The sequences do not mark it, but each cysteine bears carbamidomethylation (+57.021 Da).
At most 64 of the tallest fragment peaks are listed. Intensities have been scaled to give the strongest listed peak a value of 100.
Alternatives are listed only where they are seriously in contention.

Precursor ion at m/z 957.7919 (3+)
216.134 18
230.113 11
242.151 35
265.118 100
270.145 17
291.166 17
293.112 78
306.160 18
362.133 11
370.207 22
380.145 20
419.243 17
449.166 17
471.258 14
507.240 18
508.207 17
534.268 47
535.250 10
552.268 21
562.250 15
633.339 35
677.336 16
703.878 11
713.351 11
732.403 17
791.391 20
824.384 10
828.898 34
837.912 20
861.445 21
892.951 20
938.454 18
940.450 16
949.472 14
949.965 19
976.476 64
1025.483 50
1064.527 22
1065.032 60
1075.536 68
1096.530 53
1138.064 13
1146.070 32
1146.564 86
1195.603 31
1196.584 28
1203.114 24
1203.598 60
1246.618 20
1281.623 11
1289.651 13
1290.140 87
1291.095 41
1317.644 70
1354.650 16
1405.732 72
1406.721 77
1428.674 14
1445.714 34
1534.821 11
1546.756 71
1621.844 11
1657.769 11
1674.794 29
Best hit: YESSLYSQ(deam)EYSKPIVASFNGLSEGSK
Confidence: 25%
Close rivals: YESSLYSQEYSKPIVASFNGLSEGSK selected as M+1 10%; anything else 65%
Either deamidation, or the instrument picked a heavier isotope.
Neutral mass: 2870.354 Da
Assigned peaks for the first candidate:
216.134 18 y2-H2O
230.113 11 ?
242.151 35 ?
265.118 100 a2
270.145 17 ?
291.166 17 y3
293.112 78 b2
306.160 18 ?
362.133 11 b3-H2O
370.207 22 ?
380.145 20 b3
419.243 17 ?
449.166 17 b4-H2O
471.258 14 ?
507.240 18 y5
508.207 17 ?
534.268 47 ?
535.250 10 ?
552.268 21 ?
562.250 15 b5-H2O
633.339 35 ?
677.336 16 y7
703.878 11 ?
713.351 11 ?
732.403 17 ?
791.391 20 y8
824.384 10 ?
828.898 34 ?
837.912 20 ?
861.445 21 ?
892.951 20 ?
938.454 18 y9
940.450 16 ?
949.472 14 ?
949.965 19 ?
976.476 64 ?
1025.483 50 y10
1064.527 22 ?
1065.032 60 y20^2
1075.536 68 ?
1096.530 53 y11
1138.064 13 y21-NH3^2
1146.070 32 ?
1146.564 86 y21^2
1195.603 31 y12
1196.584 28 ?
1203.114 24 y22^2
1203.598 60 ?
1246.618 20 y23^2
1281.623 11 y24-NH3^2
1289.651 13 ?
1290.140 87 y24^2
1291.095 41 b23^2
1317.644 70 ?
1354.650 16 y25^2
1405.732 72 y14
1406.721 77 ?
1428.674 14 ?
1445.714 34 ?
1534.821 11 ?
1546.756 71 ?
1621.844 11 ?
1657.769 11 ?
1674.794 29 ?

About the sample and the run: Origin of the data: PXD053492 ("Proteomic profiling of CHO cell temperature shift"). Sample: Cricetulus griseus. Cells were lysed in RIPA buffer with sonication, then digested with trypsin by semi-automated SP3. Peptides were separated by nano C18 reversed-phase LC with a 150 min gradient and analysed by Orbitrap DDA (top 20 HCD) in positive mode. Protease for the digest: trypsin. Spectra were acquired by HCD fragmentation; the instrument was Orbitrap Eclipse.